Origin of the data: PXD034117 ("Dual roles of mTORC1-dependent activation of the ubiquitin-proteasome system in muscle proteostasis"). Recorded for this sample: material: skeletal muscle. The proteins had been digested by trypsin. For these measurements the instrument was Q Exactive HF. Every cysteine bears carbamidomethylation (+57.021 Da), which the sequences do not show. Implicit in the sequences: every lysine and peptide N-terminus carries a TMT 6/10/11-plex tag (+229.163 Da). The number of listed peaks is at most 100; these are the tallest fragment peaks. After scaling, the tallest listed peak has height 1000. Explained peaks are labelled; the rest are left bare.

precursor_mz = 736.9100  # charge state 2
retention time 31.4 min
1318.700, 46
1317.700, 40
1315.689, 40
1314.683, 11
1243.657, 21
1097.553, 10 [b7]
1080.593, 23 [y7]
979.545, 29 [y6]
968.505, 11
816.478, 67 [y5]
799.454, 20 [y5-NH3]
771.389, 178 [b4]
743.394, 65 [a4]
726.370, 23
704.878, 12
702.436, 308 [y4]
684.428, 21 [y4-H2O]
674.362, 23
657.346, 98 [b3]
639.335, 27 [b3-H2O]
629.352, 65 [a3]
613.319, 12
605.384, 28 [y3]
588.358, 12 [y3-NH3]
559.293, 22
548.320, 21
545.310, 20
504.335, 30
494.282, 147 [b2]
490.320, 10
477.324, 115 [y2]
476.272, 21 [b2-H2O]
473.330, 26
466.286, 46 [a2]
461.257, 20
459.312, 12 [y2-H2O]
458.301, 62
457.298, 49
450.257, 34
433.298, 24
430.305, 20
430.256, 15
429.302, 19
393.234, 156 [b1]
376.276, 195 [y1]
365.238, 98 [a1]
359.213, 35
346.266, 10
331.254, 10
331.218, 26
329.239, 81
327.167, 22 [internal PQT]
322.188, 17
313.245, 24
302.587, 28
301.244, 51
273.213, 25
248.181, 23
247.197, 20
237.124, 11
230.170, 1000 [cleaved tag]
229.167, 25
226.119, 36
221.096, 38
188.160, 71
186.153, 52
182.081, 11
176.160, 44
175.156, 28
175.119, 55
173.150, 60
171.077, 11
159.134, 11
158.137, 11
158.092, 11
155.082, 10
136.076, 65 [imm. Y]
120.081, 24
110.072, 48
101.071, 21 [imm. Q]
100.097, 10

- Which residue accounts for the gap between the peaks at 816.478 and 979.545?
  Delta = 163.067; match: tyrosine (Y) (residue mass 163.063).

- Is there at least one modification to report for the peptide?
  Negative.

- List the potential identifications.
  #1 YTYNPQTK - high, 99%

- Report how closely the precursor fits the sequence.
  Against the calculated m/z of 736.9111, the error is -1.5 ppm.

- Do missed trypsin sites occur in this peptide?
  No, none.

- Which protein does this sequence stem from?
  Glycogenin-1 (Gyg1, Q9R062), residues 222 to 229.

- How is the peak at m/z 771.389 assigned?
  m/z 771.389 is identified as b4, representing the first 4 residues (YTYN), charge 1+.